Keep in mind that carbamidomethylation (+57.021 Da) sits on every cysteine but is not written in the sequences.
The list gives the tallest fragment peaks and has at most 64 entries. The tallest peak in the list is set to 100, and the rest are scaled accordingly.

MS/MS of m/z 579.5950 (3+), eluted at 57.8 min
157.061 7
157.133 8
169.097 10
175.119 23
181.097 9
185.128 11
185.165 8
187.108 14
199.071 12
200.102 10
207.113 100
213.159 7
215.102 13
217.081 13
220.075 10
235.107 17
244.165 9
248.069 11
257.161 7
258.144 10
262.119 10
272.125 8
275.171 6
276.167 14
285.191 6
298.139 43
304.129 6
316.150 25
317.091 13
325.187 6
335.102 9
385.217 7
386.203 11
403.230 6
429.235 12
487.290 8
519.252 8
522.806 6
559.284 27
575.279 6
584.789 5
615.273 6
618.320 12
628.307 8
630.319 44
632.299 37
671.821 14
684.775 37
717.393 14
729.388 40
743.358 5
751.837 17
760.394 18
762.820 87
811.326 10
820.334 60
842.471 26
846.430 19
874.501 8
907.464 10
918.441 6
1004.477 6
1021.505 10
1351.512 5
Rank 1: AYCSSFNFKGGDQQK, probability 99%
Molecular formula: C75H109N21O25S | Calculated mass: 1735.7624 Da | Precursor error: +0.4 ppm | Bonds covered: 11 of 14 | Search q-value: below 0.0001 | From protein: Energy-dependent translational throttle protein EttA (ettA, Q5LW96) | Position in protein: 422-436 | Taxon: Ruegeria pomeroyi | Order not fixed by the main ion series: A1-Y2, G11-D12, Q14-K15
Annotated peaks: 207.11 [a2]; 235.11 [b2]; 257.16 [y2-18]; 258.14 [y2-17]; 275.17 [y2]; 317.09 [int(CSS-18)]; 335.10 [int(CSS)]; 385.22 [y3-18]; 386.20 [y3-17]; 403.23 [y3]; 575.28 [y5]; 584.79 [y10^2]; 615.27 [y6-17]; 628.31 [y11^2]; 632.30 [y6]; 671.82 [y12^2]; 751.84 [y13^2]; 760.39 [y7]; 907.46 [y8]; 1004.48 [y9-17]; 1021.51 [y9]

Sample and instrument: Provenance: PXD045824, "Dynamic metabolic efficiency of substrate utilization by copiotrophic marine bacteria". The study covers Alteromonas macleodii and Ruegeria pomeroyi DSS-3. Two copiotrophic marine bacteria, Ruegeria pomeroyi DSS-3 and Alteromonas macleodii MIT1002, were grown in batch culture on glucose, acetate, or both at equal carbon equivalents. Growth, uptake, respiration and gene and protein expression were followed through the growth cycle to understand determinants of bacterial growth and carbon use efficiency. Proteomes of biological triplicates were measured by label-free LC-MS/MS. The sample: strain: DSS-3; material: cells; medium: glucose + acetate. The proteins had been digested by trypsin. What were the spectra measured on? Orbitrap Fusion.